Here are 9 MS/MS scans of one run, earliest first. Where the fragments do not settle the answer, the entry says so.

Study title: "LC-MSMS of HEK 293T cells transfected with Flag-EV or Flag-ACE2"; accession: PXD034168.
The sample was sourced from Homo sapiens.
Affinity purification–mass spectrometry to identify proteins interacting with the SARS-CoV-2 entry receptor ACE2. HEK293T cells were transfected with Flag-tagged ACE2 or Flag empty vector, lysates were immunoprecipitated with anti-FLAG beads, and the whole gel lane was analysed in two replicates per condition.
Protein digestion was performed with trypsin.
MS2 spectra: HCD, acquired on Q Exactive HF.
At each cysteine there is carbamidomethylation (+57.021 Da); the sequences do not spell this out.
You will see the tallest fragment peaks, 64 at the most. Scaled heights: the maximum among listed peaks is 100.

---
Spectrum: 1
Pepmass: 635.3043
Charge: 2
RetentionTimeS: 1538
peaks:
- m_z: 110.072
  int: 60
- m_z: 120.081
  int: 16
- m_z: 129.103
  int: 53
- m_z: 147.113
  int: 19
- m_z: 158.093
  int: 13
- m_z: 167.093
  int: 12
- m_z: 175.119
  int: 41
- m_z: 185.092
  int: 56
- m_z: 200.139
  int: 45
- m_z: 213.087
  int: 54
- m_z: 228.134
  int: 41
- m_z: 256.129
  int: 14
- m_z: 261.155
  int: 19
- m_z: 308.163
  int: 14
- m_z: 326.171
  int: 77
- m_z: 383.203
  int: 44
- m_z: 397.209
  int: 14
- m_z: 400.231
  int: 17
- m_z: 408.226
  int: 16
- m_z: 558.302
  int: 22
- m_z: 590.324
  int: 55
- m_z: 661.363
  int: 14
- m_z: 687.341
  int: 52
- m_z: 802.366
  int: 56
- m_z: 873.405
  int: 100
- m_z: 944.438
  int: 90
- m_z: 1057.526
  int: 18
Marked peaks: {"y_1": 175.119, "y_3": 400.231, "y_5": 558.302, "y_6": 687.341, "y_7": 802.366, "y_8": 873.405, "y_9": 944.438, "y_10": 1057.526, "b_2": 213.087, "b_3": 326.171, "b_4": 397.209, "y_1-NH3": 158.093, "y_3-NH3": 383.203, "b_3-H2O": 308.163, "a_2": 185.092, "internal-SAP": 256.129}
Peptide: DPLAADESAPQR
Posterior probability: 99%
Precursor mass error: -4.4 ppm | Cleavages seen: 8 of 11 | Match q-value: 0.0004

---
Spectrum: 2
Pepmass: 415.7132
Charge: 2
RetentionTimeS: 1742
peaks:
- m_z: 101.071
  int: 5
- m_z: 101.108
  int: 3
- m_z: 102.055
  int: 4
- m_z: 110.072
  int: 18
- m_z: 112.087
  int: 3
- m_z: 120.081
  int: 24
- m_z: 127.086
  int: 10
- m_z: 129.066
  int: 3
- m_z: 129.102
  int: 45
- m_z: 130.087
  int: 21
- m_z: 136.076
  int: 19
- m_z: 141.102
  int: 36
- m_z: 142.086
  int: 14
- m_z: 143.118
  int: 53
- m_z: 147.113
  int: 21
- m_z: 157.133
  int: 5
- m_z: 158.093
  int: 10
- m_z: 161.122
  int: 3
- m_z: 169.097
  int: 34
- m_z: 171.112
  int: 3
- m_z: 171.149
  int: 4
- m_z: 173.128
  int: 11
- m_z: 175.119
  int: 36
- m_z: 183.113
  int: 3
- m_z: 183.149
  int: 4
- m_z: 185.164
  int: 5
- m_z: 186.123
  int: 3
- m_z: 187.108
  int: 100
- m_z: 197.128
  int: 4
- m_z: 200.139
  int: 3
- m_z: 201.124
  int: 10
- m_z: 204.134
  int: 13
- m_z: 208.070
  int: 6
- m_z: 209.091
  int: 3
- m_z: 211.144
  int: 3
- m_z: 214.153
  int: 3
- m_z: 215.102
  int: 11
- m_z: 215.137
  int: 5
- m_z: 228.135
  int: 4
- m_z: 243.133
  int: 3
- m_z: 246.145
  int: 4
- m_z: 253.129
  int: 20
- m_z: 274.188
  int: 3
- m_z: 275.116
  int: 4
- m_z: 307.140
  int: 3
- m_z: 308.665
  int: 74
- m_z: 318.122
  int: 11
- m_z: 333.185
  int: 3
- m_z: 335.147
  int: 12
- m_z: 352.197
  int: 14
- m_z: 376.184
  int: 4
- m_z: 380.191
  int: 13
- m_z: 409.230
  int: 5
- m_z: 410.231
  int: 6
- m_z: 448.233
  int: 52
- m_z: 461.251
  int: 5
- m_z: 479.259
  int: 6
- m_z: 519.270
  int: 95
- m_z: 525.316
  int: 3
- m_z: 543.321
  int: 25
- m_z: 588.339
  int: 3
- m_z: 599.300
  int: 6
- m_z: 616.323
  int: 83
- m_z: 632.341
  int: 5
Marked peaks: {"y_1": 175.119, "y_2": 335.147, "y_3": 448.233, "y_4": 519.270, "y_5": 616.323, "y_5^2": 308.665, "b_2": 215.102, "y_1-NH3": 158.093, "y_2-NH3": 318.122, "y_5-NH3": 599.300, "a_2": 187.108, "internal-PA-CO": 141.102, "internal-PA": 169.097, "internal-VP": 197.128, "immonium R-NH3": 112.087}
Peptide: DVPALCR
Posterior probability: 98%
Precursor mass error: +0.3 ppm | Cleavages seen: 5 of 6 | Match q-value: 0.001

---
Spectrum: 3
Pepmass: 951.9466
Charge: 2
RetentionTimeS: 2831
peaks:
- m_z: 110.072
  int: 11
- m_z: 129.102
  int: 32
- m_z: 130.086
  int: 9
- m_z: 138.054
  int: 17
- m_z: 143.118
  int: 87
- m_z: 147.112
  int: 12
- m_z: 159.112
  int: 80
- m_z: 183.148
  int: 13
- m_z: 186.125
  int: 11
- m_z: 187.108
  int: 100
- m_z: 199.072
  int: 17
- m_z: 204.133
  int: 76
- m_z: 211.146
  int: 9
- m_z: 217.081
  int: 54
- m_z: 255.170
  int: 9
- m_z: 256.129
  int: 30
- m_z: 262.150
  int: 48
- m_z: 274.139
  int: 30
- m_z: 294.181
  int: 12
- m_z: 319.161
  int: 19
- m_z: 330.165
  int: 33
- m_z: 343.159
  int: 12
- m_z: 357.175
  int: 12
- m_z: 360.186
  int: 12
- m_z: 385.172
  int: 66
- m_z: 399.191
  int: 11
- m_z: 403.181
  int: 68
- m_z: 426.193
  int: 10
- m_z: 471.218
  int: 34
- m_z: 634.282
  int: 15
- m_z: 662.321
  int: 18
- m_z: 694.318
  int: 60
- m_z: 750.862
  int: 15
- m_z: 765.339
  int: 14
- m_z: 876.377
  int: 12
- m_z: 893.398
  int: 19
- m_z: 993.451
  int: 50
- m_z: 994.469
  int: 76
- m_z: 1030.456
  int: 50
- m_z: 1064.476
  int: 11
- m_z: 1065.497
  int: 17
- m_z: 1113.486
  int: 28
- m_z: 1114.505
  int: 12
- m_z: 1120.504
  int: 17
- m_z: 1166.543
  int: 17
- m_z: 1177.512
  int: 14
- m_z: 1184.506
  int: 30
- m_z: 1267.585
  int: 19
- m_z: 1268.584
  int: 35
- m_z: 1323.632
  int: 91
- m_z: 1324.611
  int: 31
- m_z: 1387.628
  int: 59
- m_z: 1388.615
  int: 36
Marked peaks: none made
Peptide: no confident match

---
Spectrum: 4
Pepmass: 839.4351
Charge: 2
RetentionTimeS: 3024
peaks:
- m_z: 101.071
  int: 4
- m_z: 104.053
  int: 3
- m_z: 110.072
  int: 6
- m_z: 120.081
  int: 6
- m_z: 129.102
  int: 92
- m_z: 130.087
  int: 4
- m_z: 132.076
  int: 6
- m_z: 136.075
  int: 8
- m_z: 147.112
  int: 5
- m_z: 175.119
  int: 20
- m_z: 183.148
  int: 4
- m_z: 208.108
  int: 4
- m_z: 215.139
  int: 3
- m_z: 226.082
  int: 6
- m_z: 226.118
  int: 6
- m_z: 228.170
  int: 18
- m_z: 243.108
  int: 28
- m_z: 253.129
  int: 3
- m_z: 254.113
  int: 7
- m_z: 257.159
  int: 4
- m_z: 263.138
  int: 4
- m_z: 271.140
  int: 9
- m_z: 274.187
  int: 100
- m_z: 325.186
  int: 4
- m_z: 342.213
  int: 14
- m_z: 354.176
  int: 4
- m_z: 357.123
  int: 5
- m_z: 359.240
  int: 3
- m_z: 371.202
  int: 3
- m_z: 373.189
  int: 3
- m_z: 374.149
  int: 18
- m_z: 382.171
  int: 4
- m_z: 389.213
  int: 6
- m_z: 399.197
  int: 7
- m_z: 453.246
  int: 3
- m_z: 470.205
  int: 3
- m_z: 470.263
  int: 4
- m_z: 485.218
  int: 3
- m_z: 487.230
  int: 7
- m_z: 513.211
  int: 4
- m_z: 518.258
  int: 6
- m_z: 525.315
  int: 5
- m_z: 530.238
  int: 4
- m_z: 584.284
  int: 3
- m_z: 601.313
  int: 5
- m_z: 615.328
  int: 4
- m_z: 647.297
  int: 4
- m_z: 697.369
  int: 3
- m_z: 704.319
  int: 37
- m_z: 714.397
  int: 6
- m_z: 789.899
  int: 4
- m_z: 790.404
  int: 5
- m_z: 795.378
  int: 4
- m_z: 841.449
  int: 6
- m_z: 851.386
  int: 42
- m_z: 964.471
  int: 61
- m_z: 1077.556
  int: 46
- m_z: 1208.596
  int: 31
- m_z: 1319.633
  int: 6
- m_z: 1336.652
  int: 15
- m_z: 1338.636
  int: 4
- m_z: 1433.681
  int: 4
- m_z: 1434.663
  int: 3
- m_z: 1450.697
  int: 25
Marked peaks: {"y_1": 175.119, "y_2": 274.187, "y_3": 389.213, "y_4": 518.258, "y_5": 647.297, "y_6": 704.319, "y_7": 851.386, "y_8": 964.471, "y_9": 1077.556, "y_10": 1208.596, "y_11": 1336.652, "y_12": 1450.697, "y_13^2": 789.899, "b_2": 228.170, "b_3": 342.213, "b_5": 601.313, "b_6": 714.397, "y_2-NH3": 257.159, "y_3-H2O": 371.202, "y_11-NH3": 1319.633, "y_12-NH3": 1433.681, "b_3-NH3": 325.186, "b_4-NH3": 453.246, "b_5-NH3": 584.284, "b_6-NH3": 697.369, "internal-NQ": 243.108, "internal-QMI": 373.189, "internal-NQM": 374.149, "internal-NQMI": 487.230, "immonium Q": 101.071, "immonium M": 104.053, "immonium F": 120.081, "y_13^2 isotope": 790.404}
Peptide: VKNQMILFGEEDVR
Posterior probability: 99%
Precursor mass error: +0.0 ppm | Cleavages seen: 13 of 13 | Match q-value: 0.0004

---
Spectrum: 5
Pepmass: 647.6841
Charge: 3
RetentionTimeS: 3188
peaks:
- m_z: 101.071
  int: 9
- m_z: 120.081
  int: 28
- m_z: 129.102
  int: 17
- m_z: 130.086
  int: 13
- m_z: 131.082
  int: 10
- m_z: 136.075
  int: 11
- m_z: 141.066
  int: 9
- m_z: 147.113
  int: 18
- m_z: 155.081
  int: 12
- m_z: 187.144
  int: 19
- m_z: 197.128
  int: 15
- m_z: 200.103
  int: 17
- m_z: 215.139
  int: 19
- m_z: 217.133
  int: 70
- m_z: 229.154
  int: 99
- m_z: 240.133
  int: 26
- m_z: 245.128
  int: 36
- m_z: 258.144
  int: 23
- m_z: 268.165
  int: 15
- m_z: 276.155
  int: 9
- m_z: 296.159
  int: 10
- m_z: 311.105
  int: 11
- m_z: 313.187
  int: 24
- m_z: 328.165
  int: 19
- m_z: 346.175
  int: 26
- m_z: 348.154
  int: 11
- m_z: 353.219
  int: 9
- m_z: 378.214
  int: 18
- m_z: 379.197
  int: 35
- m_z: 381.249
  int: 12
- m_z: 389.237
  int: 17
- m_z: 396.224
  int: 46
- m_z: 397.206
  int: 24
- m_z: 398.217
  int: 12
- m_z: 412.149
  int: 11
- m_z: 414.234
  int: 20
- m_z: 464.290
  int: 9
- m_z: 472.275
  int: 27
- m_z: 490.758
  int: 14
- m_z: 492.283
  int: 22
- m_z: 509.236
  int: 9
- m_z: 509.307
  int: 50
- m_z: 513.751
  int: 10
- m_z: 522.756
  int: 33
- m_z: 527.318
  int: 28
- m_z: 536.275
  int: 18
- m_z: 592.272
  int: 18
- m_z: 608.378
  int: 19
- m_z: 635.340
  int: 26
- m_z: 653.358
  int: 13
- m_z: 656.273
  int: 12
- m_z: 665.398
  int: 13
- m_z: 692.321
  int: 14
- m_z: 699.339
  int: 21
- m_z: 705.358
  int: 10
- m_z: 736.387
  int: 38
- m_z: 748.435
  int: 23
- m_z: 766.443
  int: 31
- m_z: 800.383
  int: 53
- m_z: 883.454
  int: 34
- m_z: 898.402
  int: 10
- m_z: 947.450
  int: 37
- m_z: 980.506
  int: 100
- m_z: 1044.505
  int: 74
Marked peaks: {"y_1": 147.113, "y_2": 276.155, "y_3": 389.237, "y_4": 536.275, "y_5": 699.339, "y_6": 800.383, "y_7": 947.450, "y_8": 1044.505, "y_8^2": 522.756, "b_2": 200.103, "b_3": 313.187, "b_4": 414.234, "b_5": 527.318, "y_1-H2O": 129.102, "y_1-NH3": 130.086, "y_2-H2O": 258.144, "y_4-CH4SO": 472.275, "y_5-CH4SO": 635.340, "y_6-CH4SO": 736.387, "y_7-CH4SO": 883.454, "y_8-CH4SO": 980.506, "y_8-CH4SO^2": 490.758, "y_8-H2O^2": 513.751, "b_3-NH3": 296.159, "b_4-H2O": 396.224, "b_4-NH3": 397.206, "b_5-H2O": 509.307, "b_6-H2O": 608.378, "b_7-H2O": 665.398, "b_8-H2O": 766.443, "a_1": 101.071, "internal-LT-CO": 187.144, "internal-LT-H2O": 197.128, "internal-LT": 215.139, "internal-PF-CO": 217.133, "internal-PF": 245.128, "internal-YM(ox)": 311.105, "internal-PFT-H2O": 328.165, "internal-PFT": 346.175, "internal-PFTY": 509.236, "internal-PFTYM(ox)": 656.273, "immonium F": 120.081, "immonium Y": 136.075}
Peptide: QALTIVGTLPFTYM(ox)LEK
Posterior probability: 99%
Precursor mass error: -1.2 ppm | Cleavages seen: 12 of 16 | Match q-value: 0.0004

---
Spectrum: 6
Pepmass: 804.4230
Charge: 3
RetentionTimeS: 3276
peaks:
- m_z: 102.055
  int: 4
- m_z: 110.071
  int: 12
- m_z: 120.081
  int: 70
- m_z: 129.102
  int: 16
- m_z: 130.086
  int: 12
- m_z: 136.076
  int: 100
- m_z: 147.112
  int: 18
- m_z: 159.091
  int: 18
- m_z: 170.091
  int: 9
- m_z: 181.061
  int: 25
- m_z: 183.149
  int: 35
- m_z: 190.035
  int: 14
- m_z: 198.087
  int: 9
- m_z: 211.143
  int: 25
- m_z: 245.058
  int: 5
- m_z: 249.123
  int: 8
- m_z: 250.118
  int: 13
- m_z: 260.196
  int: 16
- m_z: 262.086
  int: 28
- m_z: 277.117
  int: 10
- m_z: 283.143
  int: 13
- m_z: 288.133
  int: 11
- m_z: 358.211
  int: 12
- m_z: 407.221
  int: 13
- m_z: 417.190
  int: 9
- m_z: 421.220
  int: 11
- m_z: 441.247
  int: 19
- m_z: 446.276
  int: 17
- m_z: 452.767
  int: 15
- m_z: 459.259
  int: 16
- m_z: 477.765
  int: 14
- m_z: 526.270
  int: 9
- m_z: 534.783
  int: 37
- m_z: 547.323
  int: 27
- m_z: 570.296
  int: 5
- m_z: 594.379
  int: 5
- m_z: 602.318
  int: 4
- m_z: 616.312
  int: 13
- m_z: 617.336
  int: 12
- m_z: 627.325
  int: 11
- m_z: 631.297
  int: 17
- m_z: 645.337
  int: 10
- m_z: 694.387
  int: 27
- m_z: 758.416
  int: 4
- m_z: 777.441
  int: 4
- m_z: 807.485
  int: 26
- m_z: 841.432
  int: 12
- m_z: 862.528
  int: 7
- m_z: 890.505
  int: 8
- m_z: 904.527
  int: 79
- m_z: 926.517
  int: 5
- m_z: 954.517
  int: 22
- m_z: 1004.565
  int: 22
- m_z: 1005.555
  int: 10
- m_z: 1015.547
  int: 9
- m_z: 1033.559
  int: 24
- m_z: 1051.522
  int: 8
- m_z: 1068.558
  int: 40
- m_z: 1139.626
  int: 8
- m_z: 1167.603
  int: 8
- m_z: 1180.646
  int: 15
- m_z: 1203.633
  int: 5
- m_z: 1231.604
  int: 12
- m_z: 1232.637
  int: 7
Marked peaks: {"y_1": 147.112, "y_2": 260.196, "y_3": 446.276, "y_4": 547.323, "y_5": 694.387, "y_7": 904.527, "y_7^2": 452.767, "y_8": 1033.559, "y_9": 1180.646, "b_2": 262.086, "b_5": 631.297, "b_7": 841.432, "b_7^2": 421.220, "b_8": 954.517, "b_8^2": 477.765, "b_9": 1068.558, "b_9^2": 534.783, "b_10^2": 616.312, "y_1-H2O": 129.102, "y_1-NH3": 130.086, "b_2-CH4SO": 198.087, "b_2-NH3": 245.058, "b_9-CH4SO": 1004.565, "b_9-NH3^2": 526.270, "a_8": 926.517, "internal-PL-CO": 183.149, "internal-PL": 211.143, "internal-FT": 249.123, "internal-FE": 277.117, "internal-TW": 288.133, "internal-PLF": 358.211, "internal-PLFT": 459.259, "internal-PLFTW": 645.337, "immonium E": 102.055, "immonium F": 120.081, "immonium Y": 136.076, "immonium W": 159.091}
Peptide: NM(ox)NVRPLLNYFEPLFTWLK
Posterior probability: 99%
Precursor mass error: -1.5 ppm | Cleavages seen: 13 of 18 | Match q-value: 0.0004

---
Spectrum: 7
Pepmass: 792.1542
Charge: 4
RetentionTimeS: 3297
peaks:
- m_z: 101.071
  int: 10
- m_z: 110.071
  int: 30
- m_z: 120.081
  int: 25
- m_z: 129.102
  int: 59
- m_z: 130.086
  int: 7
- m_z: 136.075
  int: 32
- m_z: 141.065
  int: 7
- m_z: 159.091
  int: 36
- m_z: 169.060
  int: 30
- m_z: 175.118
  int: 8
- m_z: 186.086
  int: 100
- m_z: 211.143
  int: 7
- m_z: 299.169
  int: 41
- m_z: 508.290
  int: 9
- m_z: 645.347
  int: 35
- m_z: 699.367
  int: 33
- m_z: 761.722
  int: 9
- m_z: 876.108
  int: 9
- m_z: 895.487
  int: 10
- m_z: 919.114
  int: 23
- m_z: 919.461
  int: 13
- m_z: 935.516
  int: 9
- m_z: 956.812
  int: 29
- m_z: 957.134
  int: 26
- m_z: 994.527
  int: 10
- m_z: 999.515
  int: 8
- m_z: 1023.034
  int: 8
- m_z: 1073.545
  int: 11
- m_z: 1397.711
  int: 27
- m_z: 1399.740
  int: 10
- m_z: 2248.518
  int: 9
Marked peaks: {"y_1": 175.118, "y_4": 508.290, "y_5": 645.347, "y_7": 895.487, "y_11": 1397.711, "y_11^2": 699.367, "b_2": 186.086, "b_3": 299.169, "b_2-NH3": 169.060, "internal-PL": 211.143, "immonium Q": 101.071, "immonium H": 110.071, "immonium F": 120.081, "immonium Y": 136.075}
Peptide: GQLIEDVEHTFEEIKPLYEHLHAYVR
Posterior probability: 90%
Precursor mass error: -1.7 ppm | Cleavages seen: 7 of 25 | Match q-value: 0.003

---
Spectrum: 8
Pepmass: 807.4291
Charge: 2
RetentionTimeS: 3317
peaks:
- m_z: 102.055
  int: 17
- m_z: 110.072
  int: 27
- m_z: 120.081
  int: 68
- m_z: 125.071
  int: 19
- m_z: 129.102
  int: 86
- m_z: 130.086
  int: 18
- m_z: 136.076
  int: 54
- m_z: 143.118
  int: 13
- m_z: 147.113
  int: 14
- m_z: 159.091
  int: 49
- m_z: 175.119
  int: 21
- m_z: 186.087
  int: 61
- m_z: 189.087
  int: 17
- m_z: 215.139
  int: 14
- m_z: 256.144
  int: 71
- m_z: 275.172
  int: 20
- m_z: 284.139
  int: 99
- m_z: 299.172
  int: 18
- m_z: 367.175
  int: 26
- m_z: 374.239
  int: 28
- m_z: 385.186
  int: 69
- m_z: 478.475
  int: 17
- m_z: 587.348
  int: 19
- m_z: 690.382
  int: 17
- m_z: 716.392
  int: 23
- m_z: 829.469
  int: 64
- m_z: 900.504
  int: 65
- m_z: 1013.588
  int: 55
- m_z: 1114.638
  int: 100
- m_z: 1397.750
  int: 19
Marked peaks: {"y_1": 147.113, "y_3": 275.172, "y_4": 374.239, "y_6": 587.348, "y_7": 716.392, "y_8": 829.469, "y_9": 900.504, "y_10": 1013.588, "y_11": 1114.638, "y_1-H2O": 129.102, "y_1-NH3": 130.086, "y_13-H2O^2": 690.382, "a_2": 189.087, "internal-TL": 215.139, "internal-PW-CO": 256.144, "internal-PW": 284.139, "internal-PWT-H2O": 367.175, "internal-PWT": 385.186, "immonium E": 102.055, "immonium W": 159.091}
Peptide: SEPWTLALENVVGAK
Posterior probability: 99%
Precursor mass error: -1.5 ppm | Cleavages seen: 9 of 14 | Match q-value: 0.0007

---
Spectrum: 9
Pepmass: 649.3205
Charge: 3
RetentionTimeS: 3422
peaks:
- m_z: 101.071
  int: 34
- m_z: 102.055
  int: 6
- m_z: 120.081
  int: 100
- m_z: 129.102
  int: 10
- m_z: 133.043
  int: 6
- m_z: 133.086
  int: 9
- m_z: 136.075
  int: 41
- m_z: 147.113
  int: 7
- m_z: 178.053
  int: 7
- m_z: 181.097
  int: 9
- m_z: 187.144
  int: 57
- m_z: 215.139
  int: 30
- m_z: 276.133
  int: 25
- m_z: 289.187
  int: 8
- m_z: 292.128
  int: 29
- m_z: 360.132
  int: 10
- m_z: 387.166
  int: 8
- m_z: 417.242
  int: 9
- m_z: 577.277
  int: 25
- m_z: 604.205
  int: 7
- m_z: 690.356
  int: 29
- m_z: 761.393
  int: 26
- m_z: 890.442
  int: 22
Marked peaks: {"y_1": 147.113, "y_3": 289.187, "y_4": 417.242, "y_5": 577.277, "y_6": 690.356, "y_7": 761.393, "y_8": 890.442, "b_2": 215.139, "y_1-H2O": 129.102, "a_2": 187.144, "internal-QF": 276.133, "internal-YQ": 292.128, "internal-CQA": 360.132, "immonium Q": 101.071, "immonium E": 102.055, "immonium F": 120.081, "immonium C(cam)": 133.043, "immonium Y": 136.075}
Peptide: TLYQFQFQEALCQAAK
Posterior probability: 99%
Precursor mass error: -0.4 ppm | Cleavages seen: 8 of 15 | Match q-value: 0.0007